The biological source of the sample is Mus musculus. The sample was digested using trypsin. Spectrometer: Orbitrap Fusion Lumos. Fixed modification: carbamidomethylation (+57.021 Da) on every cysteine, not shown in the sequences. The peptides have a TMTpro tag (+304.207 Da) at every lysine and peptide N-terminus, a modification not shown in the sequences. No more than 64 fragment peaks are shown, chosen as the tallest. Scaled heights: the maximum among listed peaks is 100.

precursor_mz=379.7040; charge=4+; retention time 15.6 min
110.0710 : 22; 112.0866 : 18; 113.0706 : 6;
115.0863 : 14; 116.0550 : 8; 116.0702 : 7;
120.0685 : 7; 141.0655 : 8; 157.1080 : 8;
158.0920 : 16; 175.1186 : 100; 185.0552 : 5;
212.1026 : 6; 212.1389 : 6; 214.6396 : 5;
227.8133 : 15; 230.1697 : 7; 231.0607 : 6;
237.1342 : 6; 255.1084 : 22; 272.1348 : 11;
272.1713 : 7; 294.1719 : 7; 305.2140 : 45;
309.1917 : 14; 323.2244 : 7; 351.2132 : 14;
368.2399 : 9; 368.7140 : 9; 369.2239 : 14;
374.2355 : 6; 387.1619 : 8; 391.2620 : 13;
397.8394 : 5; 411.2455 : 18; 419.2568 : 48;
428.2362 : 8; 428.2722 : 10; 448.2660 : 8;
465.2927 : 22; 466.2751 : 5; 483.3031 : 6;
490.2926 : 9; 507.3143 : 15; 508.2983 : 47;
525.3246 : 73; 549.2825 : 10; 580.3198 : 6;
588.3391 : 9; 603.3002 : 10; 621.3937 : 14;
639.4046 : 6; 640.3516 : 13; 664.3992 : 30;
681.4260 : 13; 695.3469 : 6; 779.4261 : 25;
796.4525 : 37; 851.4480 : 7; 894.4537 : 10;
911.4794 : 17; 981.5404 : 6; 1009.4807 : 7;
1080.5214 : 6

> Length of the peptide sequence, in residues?
The peptide is 10 residues long.

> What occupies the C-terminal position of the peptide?
Arginine, written R.

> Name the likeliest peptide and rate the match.
NADDDRPPRR
Conf.: 99%

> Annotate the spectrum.
112.09 [imm(R-NH3)]; 157.11 [y1-H2O]; 158.09 [y1-NH3]; 175.12 [y1]; 214.64 [y3++]; 227.81 [y5+++]; 231.06 [int. DD]; 272.13 [int. DR]; 305.21 [cleaved tag]; 351.21 [int. RPP]; 387.16 [int. DDR]; 391.26 [a1]; 411.25 [y3-NH3]; 419.26 [b1]; 428.27 [y3]; 490.29 [b2]; 507.31 [y4-H2O]; 508.30 [y4-NH3]; 525.32 [y4]; 664.40 [y5-NH3]; 681.43 [y5]; 779.43 [y6-NH3]; 796.45 [y6]; 894.45 [y7-NH3]; 911.48 [y7]; 1009.48 [y8-NH3]; 1080.52 [y9-NH3]